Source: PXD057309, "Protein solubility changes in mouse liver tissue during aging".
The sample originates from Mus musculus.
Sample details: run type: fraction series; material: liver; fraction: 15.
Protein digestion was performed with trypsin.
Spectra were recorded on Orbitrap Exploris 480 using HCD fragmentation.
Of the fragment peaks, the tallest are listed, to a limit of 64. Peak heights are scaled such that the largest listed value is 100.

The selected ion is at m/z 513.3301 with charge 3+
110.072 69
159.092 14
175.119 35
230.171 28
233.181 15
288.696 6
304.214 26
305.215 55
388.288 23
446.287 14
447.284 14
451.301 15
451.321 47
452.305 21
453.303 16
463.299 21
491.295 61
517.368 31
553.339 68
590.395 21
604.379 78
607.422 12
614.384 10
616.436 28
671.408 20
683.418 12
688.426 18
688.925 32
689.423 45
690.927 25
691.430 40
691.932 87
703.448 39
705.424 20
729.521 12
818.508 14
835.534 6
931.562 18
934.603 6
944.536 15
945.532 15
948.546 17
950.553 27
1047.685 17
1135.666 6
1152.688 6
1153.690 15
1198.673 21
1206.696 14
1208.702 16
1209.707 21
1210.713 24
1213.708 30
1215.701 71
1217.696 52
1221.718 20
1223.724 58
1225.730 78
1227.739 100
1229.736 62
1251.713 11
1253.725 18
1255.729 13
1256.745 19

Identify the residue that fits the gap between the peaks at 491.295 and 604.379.
The observed gap, 113.084, agrees with the residue mass of leucine or isoleucine (L/I), 113.084.

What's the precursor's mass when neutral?
1536.968 Da, which is the difference m/z − 1.00728 multiplied by 3.

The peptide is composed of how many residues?
Number of residues: 7.

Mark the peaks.
451.321 y1 +K(+304.21); 607.422 y2 +R; 304.214 y2++; 835.534 y4 +ID; 934.603 y5 +V; 1047.685 y6 +L; 491.295 b1 +(+304.21)-W; 604.379 b2 +L; 703.448 b3 +V; 931.562 b5 +ID; 590.395 y2-NH3; 705.424 y3-NH3; 818.508 y4-NH3; 463.299 a1; 159.092 immonium W; 305.215 whole tag

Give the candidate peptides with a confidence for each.
1. (+304.21)-WLVIDRK(+304.21) (confidence 0.99)

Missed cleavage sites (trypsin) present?
1 left uncut: after R6.

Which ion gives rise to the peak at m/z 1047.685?
The identity of the m/z 1047.685 peak is y6: the last 6 residues (LVIDRK), charge 1+.

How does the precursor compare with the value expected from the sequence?
The theoretical m/z is 513.3285, which gives an error of +3.1 ppm.